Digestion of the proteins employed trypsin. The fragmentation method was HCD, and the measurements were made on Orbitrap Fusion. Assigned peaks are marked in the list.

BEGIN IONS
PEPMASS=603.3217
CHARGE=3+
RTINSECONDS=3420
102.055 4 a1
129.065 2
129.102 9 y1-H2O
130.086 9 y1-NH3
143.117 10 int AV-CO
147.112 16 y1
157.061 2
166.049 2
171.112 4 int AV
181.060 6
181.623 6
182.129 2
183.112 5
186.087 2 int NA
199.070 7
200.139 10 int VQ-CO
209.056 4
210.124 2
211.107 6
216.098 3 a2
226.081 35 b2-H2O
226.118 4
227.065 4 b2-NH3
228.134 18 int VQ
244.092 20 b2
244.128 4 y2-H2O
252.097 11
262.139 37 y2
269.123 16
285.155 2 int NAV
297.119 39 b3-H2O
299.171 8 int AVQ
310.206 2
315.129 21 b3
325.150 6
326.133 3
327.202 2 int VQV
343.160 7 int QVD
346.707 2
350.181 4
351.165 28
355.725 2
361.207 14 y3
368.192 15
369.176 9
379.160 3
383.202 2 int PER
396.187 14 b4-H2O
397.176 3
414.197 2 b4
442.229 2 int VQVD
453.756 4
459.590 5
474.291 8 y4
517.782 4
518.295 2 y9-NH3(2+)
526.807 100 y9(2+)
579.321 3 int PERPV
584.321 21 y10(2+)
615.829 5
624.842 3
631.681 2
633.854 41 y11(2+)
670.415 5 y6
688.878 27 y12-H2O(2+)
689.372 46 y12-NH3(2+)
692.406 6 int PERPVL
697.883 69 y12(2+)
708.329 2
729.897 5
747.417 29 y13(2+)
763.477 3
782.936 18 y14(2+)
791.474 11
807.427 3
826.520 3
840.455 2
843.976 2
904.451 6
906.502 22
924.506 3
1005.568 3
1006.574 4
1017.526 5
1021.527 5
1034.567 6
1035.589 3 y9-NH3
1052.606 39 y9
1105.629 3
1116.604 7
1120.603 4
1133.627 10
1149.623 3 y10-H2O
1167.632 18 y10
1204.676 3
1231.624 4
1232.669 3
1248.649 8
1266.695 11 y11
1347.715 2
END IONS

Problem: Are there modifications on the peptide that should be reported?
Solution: No modifications to list.

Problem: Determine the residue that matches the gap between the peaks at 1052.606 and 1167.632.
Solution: The distance between the peaks is 115.026, which fits the residue mass of aspartate (D), 115.027.

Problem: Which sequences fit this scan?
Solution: ENAVQVDPERPVLVDK
Probability: 0.99